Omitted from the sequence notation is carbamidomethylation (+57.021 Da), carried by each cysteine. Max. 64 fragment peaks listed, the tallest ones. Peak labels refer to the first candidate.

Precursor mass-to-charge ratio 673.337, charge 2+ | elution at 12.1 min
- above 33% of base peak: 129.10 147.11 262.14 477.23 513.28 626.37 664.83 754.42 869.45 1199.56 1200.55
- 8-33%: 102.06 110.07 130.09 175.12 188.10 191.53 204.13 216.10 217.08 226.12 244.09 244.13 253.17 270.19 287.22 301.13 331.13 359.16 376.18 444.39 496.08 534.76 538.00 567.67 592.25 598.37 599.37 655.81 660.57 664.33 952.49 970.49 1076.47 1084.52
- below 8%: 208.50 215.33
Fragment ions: y1 +K = 147.11, y2 +D = 262.14, y3 +N = 376.18, y4 +T = 477.23, y5 +D = 592.25, y9 = 1076.47, b2 +LR = 270.19, b4 +NE = 513.28, b5 +L = 626.37, b6 +Q = 754.42, b7 +D = 869.45, b8 +T = 970.49, b9 +N = 1084.52, b10 +D = 1199.56, y1-H2O = 129.10, y1-NH3 = 130.09, y2-H2O = 244.13, y3-NH3 = 359.16, b2-NH3 = 253.17, b8-H2O = 952.49, precursor-H2O++ = 664.33, precursor-NH3++ = 664.83, int. TN-CO = 188.10, int. TN = 216.10, int. DT = 217.08, int. NE = 244.09, int. DTN = 331.13, E immonium = 102.06
Match: LRNELQDTNDK (90%)
Elemental formula: C54H92N18O22
Share of listed intensity explained: 80%
Cleavages seen: 8 of 10
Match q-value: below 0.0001
Observed mass: 1344.659 Da

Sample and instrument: Peptides were generated by digestion with trypsin. The spectra were recorded with HCD fragmentation.